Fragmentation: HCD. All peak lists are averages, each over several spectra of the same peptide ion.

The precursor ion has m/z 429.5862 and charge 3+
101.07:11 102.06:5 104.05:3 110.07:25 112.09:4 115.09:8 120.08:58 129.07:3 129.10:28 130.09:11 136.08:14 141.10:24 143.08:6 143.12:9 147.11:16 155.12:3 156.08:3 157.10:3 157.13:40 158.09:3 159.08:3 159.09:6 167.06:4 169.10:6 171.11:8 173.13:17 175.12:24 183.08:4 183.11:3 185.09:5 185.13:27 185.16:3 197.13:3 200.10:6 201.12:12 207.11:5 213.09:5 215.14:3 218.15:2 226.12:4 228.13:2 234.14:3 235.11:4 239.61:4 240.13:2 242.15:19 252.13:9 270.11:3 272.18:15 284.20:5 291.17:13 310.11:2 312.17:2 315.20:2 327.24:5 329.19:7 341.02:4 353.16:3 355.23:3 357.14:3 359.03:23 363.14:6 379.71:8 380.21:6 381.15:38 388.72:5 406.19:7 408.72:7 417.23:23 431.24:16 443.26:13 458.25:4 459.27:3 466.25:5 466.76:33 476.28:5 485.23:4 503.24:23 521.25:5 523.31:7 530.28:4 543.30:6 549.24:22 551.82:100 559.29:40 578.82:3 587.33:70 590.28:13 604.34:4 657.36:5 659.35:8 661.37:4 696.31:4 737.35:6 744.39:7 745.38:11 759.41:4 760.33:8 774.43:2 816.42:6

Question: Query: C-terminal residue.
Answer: Residue: arginine (R).

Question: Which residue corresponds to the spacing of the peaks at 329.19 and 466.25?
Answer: Observed difference: 137.06. Matching residue: histidine (H). Residue mass: 137.06.

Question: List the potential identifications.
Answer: LAGLVGPGRHPGR
Confidence: 0.99

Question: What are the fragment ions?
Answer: 175.12 y1, 329.19 y3, 466.25 y4, 388.72 y7²⁺, 417.23 y8²⁺, 466.76 y9²⁺, 523.31 y10²⁺, 551.82 y11²⁺, 587.33 y12²⁺, 185.13 b2, 242.15 b3, 355.23 b4, 158.09 y1-NH3, 312.17 y3-NH3, 759.41 y7-NH3, 380.21 y7-NH3²⁺, 816.42 y8-NH3, 408.72 y8-NH3²⁺, 458.25 y9-NH3²⁺, 543.30 y11-NH3²⁺, 578.82 y12-NH3²⁺, 157.13 a2, 327.24 a4, 110.07 imm. H, 112.09 imm. R-NH3